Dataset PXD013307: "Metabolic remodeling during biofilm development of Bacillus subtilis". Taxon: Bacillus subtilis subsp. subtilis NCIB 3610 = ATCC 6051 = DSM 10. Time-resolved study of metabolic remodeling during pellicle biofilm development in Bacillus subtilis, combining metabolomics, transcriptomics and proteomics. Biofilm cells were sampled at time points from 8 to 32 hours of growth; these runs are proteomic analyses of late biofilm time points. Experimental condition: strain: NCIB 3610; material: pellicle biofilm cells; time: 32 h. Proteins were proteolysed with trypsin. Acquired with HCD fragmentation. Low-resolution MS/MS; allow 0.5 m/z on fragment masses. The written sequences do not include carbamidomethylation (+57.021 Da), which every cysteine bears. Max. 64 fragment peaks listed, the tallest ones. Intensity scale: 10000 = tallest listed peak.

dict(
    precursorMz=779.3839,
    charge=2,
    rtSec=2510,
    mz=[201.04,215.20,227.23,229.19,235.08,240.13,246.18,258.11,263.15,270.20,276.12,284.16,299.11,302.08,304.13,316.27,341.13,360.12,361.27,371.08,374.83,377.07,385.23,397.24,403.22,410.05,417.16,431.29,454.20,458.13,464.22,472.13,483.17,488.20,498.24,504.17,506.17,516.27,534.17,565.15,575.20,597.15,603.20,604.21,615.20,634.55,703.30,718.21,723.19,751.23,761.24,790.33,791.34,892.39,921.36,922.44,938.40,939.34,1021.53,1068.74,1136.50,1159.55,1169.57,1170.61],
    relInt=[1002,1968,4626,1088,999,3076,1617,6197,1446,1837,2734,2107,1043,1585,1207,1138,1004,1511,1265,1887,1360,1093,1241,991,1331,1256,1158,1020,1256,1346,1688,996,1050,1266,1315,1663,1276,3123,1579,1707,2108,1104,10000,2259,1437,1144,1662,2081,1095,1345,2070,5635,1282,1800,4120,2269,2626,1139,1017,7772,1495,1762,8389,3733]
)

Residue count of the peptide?
14 residues long.

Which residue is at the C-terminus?
The residue is arginine (R).

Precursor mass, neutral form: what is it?
1556.753 Da, from (m/z − 1.00728) × 2.

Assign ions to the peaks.
304.13 -> y2 | 417.16 -> y3 | 504.17 -> y4 | 575.20 -> y5 | 703.30 -> y6 | 790.33 -> y7 | 921.36 -> y8 | 1169.57 -> y10 | 276.12 -> b3 | 258.11 -> b3-H2O | 371.08 -> b4-H2O | 472.13 -> b5-H2O | 791.34 -> y7 13C | 922.44 -> y8 13C | 1170.61 -> y10 13C

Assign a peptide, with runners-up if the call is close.
STSITFMSQASIER [0.99]

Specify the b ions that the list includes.
b3.

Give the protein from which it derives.
Urease subunit alpha (ureC, P77837), residues 488 to 501.

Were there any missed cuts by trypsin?
There are none.

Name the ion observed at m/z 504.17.
m/z: 504.17 | Ion: y4 | Description: the last 4 residues (SIER), charge 1+